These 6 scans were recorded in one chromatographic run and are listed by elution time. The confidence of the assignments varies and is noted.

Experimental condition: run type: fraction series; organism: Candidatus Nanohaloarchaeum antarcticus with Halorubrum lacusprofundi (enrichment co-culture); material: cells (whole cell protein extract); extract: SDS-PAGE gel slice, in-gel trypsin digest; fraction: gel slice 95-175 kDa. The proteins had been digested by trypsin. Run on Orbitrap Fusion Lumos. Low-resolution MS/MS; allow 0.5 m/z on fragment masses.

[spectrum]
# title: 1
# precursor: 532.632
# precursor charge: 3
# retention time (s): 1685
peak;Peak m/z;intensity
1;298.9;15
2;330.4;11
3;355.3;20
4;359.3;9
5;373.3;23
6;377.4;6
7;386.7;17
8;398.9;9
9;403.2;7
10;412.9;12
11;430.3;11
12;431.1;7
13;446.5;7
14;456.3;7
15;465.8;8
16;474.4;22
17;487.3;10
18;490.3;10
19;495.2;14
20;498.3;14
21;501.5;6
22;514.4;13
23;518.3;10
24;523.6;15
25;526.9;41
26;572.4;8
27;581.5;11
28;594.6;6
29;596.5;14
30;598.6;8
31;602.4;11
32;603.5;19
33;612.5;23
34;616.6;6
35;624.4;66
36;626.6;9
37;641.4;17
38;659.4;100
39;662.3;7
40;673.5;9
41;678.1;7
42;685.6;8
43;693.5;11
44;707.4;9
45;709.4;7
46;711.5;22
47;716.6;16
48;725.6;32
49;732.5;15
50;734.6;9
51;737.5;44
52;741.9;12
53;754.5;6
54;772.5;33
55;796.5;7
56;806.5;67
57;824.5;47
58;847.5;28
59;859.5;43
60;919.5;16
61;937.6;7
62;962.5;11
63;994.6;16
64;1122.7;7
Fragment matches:
* 373.3 = y3
* 474.4 = y4
* 602.4 = y5
* 659.4 = y6
* 330.4 = y6^2
* 772.5 = y7
* 386.7 = y7^2
* 859.5 = y8
* 430.3 = y8^2
* 741.9 = y13^2
* 624.4 = b5
* 737.5 = b6
* 824.5 = b7
* 412.9 = b7^2
* 937.6 = b8
* 994.6 = b9
* 1122.7 = b10
* 612.5 = b11^2
* 725.6 = b13^2
* 456.3 = y4-18
* 641.4 = y6-18
* 754.5 = y7-18
* 806.5 = b7-18
* 919.5 = b8-18
* 603.5 = b11-18^2
* 716.6 = b13-18^2
* 709.4 = a6
* 526.9 = parent-18^3
Sequence: IE(me)HMVLSLGKTPEK
P(correct): 85%
Alternatives: none in contention
Chemical formula: C71H122N18O21S | Explained intensity: 66% | Cleavages seen: 9 of 13

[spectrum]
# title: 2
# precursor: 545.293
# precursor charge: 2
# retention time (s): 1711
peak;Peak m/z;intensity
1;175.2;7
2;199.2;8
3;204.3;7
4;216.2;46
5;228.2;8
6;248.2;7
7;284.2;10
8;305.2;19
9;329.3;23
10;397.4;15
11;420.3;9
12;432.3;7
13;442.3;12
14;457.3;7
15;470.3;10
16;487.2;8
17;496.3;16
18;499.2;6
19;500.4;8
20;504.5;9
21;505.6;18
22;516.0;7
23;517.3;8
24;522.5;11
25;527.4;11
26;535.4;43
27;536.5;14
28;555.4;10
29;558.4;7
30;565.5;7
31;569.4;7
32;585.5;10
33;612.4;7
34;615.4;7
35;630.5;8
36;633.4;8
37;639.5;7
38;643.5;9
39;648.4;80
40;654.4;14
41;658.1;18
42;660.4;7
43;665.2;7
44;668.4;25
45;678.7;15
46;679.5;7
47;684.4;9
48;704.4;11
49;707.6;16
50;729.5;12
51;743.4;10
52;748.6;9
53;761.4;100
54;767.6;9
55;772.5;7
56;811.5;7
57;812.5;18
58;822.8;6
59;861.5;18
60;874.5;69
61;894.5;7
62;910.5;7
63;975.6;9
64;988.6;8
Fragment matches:
* 248.2 = y2
* 420.3 = y3
* 535.4 = y4
* 648.4 = y5
* 761.4 = y6
* 874.5 = y7
* 988.6 = y8
* 216.2 = b2
* 329.3 = b3
* 442.3 = b4
* 555.4 = b5
* 517.3 = y4-18
* 630.5 = y5-18
* 743.4 = y6-18
* 199.2 = b2-17
* 527.4 = a5
Sequence: TNILIDD(cam)TK
P(correct): 45%
Alternatives: TNILIDDTK(cam) (prob. 15%); TNILID(cam)DTK (prob. 10%)
Same sequence; the site is what is uncertain.

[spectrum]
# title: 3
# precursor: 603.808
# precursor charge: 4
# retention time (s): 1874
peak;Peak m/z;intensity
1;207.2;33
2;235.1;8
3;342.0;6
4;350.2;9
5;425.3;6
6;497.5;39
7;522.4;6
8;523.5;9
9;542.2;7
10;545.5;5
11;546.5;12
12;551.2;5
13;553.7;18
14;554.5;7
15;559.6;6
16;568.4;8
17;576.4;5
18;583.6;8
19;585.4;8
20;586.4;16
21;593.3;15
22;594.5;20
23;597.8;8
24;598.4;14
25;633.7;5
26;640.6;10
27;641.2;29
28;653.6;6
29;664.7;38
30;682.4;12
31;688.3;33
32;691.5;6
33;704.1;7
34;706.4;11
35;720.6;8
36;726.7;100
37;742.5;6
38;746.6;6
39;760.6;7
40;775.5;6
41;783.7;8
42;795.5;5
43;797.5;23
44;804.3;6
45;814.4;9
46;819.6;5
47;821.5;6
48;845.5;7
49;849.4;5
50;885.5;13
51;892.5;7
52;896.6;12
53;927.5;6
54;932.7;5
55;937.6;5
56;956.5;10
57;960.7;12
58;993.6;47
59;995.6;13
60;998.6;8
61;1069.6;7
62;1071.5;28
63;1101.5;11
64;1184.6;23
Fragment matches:
* 425.3 = y3
* 682.4 = y5
* 797.5 = y6
* 896.6 = y7
* 993.6 = y8
* 497.5 = y8^2
* 960.7 = y16^2
* 664.7 = y17^3
* 688.3 = y18^3
* 726.7 = y19^3
* 235.1 = b2
* 350.2 = b3
* 545.5 = b10^2
* 1071.5 = b10-18
* 207.2 = a2
Sequence: SFDAAGWRPTTDLPVDEKLHR via the M+1 peak
P(correct): 99%
Alternatives: none in contention
Chemical formula: C107H163N31O33 | Explained intensity: 48% | Cleavages seen: 10 of 20

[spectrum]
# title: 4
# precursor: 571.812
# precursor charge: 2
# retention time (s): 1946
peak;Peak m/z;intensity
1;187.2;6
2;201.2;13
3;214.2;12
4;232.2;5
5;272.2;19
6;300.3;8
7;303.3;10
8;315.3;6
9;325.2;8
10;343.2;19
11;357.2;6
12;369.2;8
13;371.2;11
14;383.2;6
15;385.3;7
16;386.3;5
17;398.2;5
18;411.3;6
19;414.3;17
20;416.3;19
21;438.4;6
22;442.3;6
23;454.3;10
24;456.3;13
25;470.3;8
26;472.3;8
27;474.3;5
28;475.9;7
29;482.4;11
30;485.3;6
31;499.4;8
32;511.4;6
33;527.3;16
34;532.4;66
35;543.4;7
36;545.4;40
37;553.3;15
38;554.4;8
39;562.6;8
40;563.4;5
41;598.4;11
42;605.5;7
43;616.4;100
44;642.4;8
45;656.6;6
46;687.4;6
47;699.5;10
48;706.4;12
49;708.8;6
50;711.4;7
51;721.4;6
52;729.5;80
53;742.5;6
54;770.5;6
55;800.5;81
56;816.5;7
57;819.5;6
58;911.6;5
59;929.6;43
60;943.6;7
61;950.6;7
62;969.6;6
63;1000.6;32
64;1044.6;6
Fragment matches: no assignments
Sequence: no peptide assigned

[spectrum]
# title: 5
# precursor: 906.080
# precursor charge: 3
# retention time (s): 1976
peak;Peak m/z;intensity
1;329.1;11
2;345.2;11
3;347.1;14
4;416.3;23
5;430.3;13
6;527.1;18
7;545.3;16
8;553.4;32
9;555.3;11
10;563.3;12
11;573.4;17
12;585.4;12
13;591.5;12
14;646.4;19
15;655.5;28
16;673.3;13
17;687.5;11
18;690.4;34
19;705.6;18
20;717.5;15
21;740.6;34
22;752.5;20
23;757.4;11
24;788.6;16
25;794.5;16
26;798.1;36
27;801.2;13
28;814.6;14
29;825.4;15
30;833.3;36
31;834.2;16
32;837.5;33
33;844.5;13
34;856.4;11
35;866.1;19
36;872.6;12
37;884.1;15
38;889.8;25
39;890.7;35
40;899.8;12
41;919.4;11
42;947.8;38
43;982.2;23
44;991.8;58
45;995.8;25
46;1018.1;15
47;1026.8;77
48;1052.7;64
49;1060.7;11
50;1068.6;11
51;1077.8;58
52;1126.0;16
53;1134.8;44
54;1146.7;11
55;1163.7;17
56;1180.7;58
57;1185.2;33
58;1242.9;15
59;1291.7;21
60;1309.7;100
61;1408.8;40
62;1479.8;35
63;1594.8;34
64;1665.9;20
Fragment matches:
* 345.2 = y3
* 416.3 = y4
* 553.4 = y5
* 690.4 = y6
* 837.5 = y7
* 1052.7 = y10
* 1180.7 = y11
* 1309.7 = y12
* 1408.8 = y13
* 1479.8 = y14
* 740.6 = y14^2
* 1594.8 = y15
* 798.1 = y15^2
* 1665.9 = y16
* 833.3 = y16^2
* 889.8 = y17^2
* 947.8 = y18^2
* 1026.8 = y20^2
* 1134.8 = y22^2
* 1185.2 = y23^2
* 1242.9 = y24^2
* 347.1 = b4
* 563.3 = b6
* 1163.7 = y11-17
* 1291.7 = y12-18
* 982.2 = y19-18^2
* 329.1 = b4-18
* 430.3 = b5-18
* 545.3 = b6-18
* 919.4 = b10-18
* 899.8 = parent-18^3
Sequence: SGSDTDTASDLADAVEQGSAFHHAGLR via the M+1 peak
P(correct): 99%
Alternatives: none in contention
Chemical formula: C111H171N35O45 | Explained intensity: 62% | Cleavages seen: 19 of 26

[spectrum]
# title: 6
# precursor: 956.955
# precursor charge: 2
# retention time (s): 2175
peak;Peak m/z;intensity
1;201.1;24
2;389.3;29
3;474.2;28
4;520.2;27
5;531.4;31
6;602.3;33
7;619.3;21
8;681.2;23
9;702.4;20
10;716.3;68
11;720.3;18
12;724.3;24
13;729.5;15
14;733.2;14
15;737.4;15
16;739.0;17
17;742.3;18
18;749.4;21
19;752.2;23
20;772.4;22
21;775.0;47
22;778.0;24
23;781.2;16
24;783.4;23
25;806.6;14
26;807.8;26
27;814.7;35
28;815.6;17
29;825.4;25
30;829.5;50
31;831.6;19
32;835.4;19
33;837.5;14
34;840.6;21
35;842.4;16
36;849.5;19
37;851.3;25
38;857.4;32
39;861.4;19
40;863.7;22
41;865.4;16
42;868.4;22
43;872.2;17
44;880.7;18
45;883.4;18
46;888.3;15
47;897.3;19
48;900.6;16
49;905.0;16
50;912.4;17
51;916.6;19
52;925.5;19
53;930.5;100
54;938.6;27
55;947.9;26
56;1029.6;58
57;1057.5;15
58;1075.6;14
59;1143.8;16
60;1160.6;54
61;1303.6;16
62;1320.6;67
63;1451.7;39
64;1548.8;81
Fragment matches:
* 474.2 = y4
* 531.4 = y5
* 602.3 = y6
* 716.3 = y7
* 829.5 = y8
* 930.5 = y9
* 1029.6 = y10
* 1160.6 = y11
* 1320.6 = y12
* 1451.7 = y13
* 1548.8 = y14
* 775.0 = y14^2
* 201.1 = b2
* 752.2 = b6
* 883.4 = b7
* 865.4 = b7-18
* 724.3 = a6
Sequence: SLYPMC(cam)MVTINAGPETK via the M+1 peak
P(correct): 99%
Alternatives: none in contention
Chemical formula: C82H134N20O26S3 | Explained intensity: 45% | Cleavages seen: 12 of 16